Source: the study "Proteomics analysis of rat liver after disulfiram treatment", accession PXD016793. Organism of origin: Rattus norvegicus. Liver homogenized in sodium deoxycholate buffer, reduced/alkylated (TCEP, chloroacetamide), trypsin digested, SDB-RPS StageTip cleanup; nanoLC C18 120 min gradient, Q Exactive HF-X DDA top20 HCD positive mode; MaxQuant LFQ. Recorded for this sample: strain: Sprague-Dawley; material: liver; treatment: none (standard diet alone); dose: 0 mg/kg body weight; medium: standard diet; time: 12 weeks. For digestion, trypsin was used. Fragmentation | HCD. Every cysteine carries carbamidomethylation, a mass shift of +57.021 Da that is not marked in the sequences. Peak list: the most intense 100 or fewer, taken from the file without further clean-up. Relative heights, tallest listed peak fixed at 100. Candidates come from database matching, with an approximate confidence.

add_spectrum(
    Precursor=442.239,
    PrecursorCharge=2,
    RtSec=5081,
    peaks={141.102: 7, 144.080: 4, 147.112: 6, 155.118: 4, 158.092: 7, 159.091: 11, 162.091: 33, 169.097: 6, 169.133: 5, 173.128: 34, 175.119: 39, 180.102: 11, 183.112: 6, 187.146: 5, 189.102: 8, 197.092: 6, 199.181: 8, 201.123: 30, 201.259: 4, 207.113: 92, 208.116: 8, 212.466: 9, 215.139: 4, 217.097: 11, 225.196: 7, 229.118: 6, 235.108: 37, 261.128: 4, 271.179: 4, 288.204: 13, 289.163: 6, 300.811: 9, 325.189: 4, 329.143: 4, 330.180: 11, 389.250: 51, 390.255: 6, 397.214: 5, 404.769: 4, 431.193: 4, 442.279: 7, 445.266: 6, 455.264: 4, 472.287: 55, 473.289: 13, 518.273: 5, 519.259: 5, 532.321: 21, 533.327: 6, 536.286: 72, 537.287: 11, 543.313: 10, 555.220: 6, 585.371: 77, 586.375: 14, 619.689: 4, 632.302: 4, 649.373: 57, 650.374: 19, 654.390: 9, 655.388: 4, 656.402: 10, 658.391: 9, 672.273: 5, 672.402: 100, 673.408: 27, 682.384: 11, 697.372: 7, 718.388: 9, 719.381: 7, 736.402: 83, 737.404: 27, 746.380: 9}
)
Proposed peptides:
- FSIM[Oxidation]TLR, possible, 50%
- FSLM[Oxidation]TLR, possible, 50%
I/L variants: identical fragment masses.
Precursor neutral mass: 882.463 Da
Ion assignments under the best match: 158.092 y1-NH3 | 173.128 SI-CO internal | 175.119 y1 | 183.112 SI-H2O internal | 187.146 TL-CO internal | 201.123 SI internal | 207.113 a2 | 208.116 a2 iso1 | 215.139 TL internal | 217.097 b2-H2O | 235.108 b2 | 261.128 IM[Oxidation] internal | 271.179 y2-NH3 | 288.204 y2 | 325.189 y5(2+) | 330.180 b3-H2O | 389.250 y3 | 390.255 y3 iso1 | 472.287 y4-CH4SO | 473.289 y4-CH4SO iso1 | 518.273 y4-H2O | 519.259 y4-NH3 | 536.286 y4 | 537.287 y4 iso1 | 585.371 y5-CH4SO | 586.375 y5-CH4SO iso1 | 649.373 y5 | 650.374 y5 iso1 | 672.402 y6-CH4SO | 673.408 y6-CH4SO iso1 | 718.388 y6-H2O | 719.381 y6-NH3 | 736.402 y6 | 737.404 y6 iso1